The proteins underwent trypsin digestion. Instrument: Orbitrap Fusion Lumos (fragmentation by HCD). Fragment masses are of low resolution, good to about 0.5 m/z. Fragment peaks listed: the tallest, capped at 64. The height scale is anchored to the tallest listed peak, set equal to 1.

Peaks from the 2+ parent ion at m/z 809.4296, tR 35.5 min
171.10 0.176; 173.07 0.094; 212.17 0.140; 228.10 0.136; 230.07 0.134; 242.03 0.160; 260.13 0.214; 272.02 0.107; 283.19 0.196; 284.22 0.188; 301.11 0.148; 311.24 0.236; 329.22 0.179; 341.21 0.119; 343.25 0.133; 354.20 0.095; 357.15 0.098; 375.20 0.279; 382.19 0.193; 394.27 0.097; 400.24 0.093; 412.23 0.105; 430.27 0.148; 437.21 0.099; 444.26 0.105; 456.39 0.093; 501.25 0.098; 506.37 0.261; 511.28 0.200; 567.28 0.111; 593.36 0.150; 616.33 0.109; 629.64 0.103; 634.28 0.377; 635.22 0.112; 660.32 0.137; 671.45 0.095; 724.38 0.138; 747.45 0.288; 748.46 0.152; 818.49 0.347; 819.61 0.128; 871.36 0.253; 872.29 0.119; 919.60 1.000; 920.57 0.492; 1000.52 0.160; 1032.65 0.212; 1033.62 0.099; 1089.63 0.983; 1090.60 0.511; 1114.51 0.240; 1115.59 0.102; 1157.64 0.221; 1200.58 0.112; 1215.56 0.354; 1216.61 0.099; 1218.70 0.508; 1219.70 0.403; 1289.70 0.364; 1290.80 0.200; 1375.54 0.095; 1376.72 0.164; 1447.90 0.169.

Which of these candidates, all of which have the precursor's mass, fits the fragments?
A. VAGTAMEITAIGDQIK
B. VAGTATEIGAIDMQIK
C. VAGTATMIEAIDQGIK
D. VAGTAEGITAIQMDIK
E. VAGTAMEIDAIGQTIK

Option D.

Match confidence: secure
Peak identities: 260.13 y2+, 375.20 y3+, 506.37 y4+, 634.28 y5+, 747.45 y6+, 818.49 y7+, 919.60 y8+, 1032.65 y9+, 1089.63 y10+, 1218.70 y11+, 1289.70 y12+, 1447.90 y14+, 724.38 y14++, 171.10 b2+, 228.10 b3+, 329.22 b4+, 400.24 b5+, 871.36 b10+, 616.33 y5-H2O+, 311.24 b4-H2O+, 382.19 b5-H2O+, 511.28 b6-H2O+, 501.25 a6+, 671.45 a8+, 635.22 y5+ isotope, 748.46 y6+ isotope, 819.61 y7+ isotope, 872.29 b10+ isotope, 920.57 y8+ isotope, 1033.62 y9+ isotope, 1090.60 y10+ isotope, 1219.70 y11+ isotope, 1290.80 y12+ isotope